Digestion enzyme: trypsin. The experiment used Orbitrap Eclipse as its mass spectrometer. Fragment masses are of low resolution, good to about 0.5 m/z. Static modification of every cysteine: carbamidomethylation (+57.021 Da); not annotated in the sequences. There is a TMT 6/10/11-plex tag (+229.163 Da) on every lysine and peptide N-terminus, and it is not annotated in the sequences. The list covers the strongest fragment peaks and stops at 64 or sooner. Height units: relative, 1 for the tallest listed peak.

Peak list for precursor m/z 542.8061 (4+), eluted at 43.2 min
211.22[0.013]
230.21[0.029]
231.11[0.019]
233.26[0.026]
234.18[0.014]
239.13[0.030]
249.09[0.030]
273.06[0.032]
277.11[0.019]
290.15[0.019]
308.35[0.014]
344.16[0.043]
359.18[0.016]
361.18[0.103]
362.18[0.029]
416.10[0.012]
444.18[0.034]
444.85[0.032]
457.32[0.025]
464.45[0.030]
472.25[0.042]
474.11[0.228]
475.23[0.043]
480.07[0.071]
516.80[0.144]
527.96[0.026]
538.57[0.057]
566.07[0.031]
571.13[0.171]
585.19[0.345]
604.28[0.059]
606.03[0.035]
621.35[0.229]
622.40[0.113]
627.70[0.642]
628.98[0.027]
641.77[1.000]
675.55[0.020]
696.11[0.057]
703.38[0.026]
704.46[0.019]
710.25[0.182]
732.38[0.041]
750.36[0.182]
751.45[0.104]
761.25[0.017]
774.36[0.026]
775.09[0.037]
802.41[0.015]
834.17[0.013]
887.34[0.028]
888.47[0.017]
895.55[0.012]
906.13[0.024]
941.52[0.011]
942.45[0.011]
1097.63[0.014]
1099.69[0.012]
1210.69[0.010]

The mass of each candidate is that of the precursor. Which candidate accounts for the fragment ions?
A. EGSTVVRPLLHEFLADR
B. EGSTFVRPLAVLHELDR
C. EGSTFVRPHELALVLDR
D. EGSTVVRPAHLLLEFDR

Answer: A
The b and y ions that match come to 22 for A, 7 for B, 11 for C and 12 for D.

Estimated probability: 99%
Assigned peaks: y(2)-NH3 273.06, y(2) 290.15, y(3)-NH3 344.16, b(1) 359.18, y(3) 361.18, y(3) 13C 362.18, y(7)^2 444.18, y(4)-NH3 457.32, y(4) 474.11, b(12)^3 or y(13)-NH3^3 516.80, y(15)^3 or b(9)^2 585.19, y(10)^2 606.03, y(5) 621.35, y(5) 13C 622.40, b(10)^2 641.77, b(5) 703.38, b(11)^2 710.25, y(6)-H2O 732.38, y(6) 750.36, y(6) 13C 751.45, b(6) 802.41, y(7) 887.34, y(7) 13C 888.47, y(10) 1210.69